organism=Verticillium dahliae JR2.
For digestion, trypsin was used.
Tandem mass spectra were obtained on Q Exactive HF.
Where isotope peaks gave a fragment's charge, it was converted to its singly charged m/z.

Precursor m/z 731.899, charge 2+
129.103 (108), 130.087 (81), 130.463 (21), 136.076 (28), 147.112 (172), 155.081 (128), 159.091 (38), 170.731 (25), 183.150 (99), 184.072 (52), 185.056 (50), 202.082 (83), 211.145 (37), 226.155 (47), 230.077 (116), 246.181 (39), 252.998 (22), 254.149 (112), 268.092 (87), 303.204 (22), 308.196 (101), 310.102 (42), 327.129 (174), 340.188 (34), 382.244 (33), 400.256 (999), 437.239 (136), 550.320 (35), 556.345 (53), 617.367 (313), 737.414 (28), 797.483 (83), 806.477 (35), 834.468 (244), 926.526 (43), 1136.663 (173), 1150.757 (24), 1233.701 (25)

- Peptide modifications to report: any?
  None.

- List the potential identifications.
  NDPPLELQGVPGVK
Posterior probability: 0.99

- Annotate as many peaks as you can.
  129.103 [y1-18] | 130.087 [y1-17] | 147.112 [y1] | 155.081 [int(PG)] | 183.150 [int(PL-28)] | 202.082 [a2] | 211.145 [int(PL)] | 230.077 [b2] | 246.181 [y2] | 254.149 [int(GVP)] | 303.204 [y3] | 308.196 [int(PPL)] | 310.102 [b3-17] | 327.129 [b3] | 340.188 [int(PLE)] | 382.244 [y4-18] | 400.256 [y4] | 437.239 [int(PPLE)] | 550.320 [int(PPLEL)] | 556.345 [y6] | 617.367 [y12(2+)] | 797.483 [y8] | 926.526 [y9] | 1136.663 [y11] | 1233.701 [y12]

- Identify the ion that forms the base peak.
  That's y4 at m/z 400.256, in other words the last 4 residues (PGVK), charge 1+.

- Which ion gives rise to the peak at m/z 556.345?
  m/z 556.345, ion y6, the last 6 residues (GVPGVK), charge 1+.

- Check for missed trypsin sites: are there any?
  No.

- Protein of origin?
  Arp2/3 complex 34 kDa subunit (VDGE_04262, A0A366NYH6), residues 217 to 230 (shared; other genes: 1).